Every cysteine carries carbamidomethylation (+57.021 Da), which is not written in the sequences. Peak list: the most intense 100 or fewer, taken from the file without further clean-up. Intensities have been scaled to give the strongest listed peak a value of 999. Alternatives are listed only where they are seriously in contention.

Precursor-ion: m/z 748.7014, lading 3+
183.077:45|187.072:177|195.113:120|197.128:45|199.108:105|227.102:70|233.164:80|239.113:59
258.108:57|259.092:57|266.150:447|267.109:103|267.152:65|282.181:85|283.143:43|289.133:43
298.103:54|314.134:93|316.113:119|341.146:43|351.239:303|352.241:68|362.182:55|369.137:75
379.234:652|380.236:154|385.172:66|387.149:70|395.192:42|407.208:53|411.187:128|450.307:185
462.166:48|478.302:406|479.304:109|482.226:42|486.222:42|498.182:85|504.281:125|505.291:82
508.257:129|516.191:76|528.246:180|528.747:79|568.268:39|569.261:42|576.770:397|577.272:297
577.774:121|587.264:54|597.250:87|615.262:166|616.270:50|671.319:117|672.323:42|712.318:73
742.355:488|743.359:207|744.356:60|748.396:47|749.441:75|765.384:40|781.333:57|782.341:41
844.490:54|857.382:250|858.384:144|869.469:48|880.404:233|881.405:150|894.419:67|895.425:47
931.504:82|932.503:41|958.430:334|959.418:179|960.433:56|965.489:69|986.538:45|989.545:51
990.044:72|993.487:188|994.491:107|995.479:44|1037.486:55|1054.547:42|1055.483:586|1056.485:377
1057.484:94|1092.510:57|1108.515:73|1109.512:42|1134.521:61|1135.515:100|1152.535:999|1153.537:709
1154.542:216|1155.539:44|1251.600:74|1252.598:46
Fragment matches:
407.21 y3
508.26 y4
671.32 y5
742.36 y6
857.38 y7
958.43 y8
1055.48 y9
528.25 y9^2
1152.54 y10
576.77 y10^2
1251.60 y11
258.11 b3
387.15 b4
516.19 b5
615.26 b6
712.32 b7
880.40 b9
993.49 b10
289.13 y2-NH3
1134.52 y10-H2O
1135.52 y10-NH3
183.08 b2-H2O
369.14 b4-H2O
498.18 b5-H2O
597.25 b6-H2O
587.26 a6
965.49 a10
187.07 int GE
195.11 int PP
197.13 int VP
199.11 int PT
259.09 int EE
266.15 int PPA
282.18 int PAI
298.10 int GEE-H2O
314.13 int PTD
316.11 int GEE
379.23 int PPAI
385.17 int PTDA
411.19 int PPTD
478.30 int PPAIV
482.23 int PPTDA
267.15 int PPA iso1
380.24 int PPAI iso1
479.30 int PPAIV iso1
528.75 y9^2 iso1
577.27 y10^2 iso1
577.77 y10^2 iso2
616.27 b6 iso1
672.32 y5 iso1
743.36 y6 iso1
744.36 y6 iso2
858.38 y7 iso1
881.41 b9 iso1
994.49 b10 iso1
1056.49 y9 iso1
1057.48 y9 iso2
1153.54 y10 iso1
1154.54 y10 iso2
1155.54 y10 iso3
1252.60 y11 iso1
Call: EAGEEVPPAIVPPTDAYTTMR (prob. 99%)
Elemental formula: C98H154N24O34S; Share of listed intensity explained: 80%; Bonds covered: 15 of 20; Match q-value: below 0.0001; Stretches of unproven order: E1-G3, P8-A9, T19-R21

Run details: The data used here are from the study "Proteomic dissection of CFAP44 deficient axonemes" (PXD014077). The sample was sourced from Leishmania mexicana MHOM/GT/2001/U1103. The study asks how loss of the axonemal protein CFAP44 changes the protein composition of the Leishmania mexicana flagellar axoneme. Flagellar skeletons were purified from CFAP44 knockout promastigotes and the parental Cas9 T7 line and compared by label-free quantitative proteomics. Conditions of this sample: strain: MHOM/GT/2001/U1103 Cas9 T7; material: flagellar skeletons (axonemes) of promastigotes; genotype: parental (Cas9 T7); extract: detergent- and salt-insoluble flagellar skeleton fraction. The enzyme used for digestion was trypsin. MS/MS on Q Exactive, fragmentation by HCD.